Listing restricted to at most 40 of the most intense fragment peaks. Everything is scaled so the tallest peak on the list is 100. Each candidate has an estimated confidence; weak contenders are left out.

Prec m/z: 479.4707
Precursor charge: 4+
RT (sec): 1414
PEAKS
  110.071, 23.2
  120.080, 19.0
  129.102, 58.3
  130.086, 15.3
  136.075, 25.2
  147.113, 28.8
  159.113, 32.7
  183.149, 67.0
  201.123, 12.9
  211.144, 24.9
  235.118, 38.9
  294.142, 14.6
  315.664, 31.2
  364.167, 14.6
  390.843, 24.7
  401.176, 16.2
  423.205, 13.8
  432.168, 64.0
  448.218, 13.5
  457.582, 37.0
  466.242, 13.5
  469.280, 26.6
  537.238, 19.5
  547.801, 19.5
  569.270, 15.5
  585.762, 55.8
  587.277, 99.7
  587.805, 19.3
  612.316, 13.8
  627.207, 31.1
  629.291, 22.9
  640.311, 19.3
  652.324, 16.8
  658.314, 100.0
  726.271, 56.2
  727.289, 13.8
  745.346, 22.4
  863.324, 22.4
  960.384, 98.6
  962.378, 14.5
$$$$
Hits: {"SVREDASPLPHVC(cam)C(cam)C(cam)K": "99%"}
Modifications: carbamidomethylation on C13, carbamidomethylation on C14 and carbamidomethylation on C15
Theoretical neutral mass: 1913.8546 Da
Bond coverage: 9 of 15
Explained peaks: y1 147.113, y4 627.207, y5 726.271, y6 863.324, y6²⁺ 432.168, y7 960.384, y8²⁺ 537.238, y9²⁺ 585.762, y9³⁺ 390.843, b5 587.277, b5²⁺ 294.142, b6 658.314, b7 745.346, y1-H2O 129.102, y1-NH3 130.086, b5-H2O 569.270, b7-H2O²⁺ 364.167, a2 159.113, PL-CO internal 183.149, PL internal 211.144, PH internal 235.118, RED internal 401.176, imm. H 110.071

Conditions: Conditions of this sample: run type: standard. MS/MS fragmentation: HCD. Material: synthetic peptides.